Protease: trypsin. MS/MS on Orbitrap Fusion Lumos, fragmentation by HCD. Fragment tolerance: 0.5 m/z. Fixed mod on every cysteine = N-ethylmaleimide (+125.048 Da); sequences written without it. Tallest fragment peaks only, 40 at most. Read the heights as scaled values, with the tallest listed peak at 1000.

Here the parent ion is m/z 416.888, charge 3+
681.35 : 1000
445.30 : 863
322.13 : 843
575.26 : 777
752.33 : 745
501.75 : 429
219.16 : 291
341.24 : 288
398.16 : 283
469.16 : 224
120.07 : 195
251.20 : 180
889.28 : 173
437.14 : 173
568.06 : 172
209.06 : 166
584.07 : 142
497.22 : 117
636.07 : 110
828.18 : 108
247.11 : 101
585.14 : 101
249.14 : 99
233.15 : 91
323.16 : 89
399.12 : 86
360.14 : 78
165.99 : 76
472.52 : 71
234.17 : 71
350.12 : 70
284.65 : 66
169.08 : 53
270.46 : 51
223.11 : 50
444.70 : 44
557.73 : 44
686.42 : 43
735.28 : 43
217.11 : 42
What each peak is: 322.13 = y2 | 437.14 = y3 | 681.35 = y5 | 341.24 = y5(2+) | 752.33 = y6 | 889.28 = y7 | 445.30 = y7(2+) | 501.75 = y8(2+) | 575.26 = y9(2+) | 247.11 = b2 | 360.14 = b3 | 497.22 = b4 | 249.14 = b4(2+) | 284.65 = b5(2+) | 735.28 = y6-NH3 | 219.16 = y3(2+) or a2 | 398.16 = b7-H2O(2+) or b7-NH3(2+) | 120.07 = imm F
What it could be:
  VFIHAPFDFR (confidence 0.99)
Modifications: none
Matched intensity: 76%
Bond coverage: 7 of 9
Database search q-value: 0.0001
Residues whose order the peaks leave open: P6-F7, F9-R10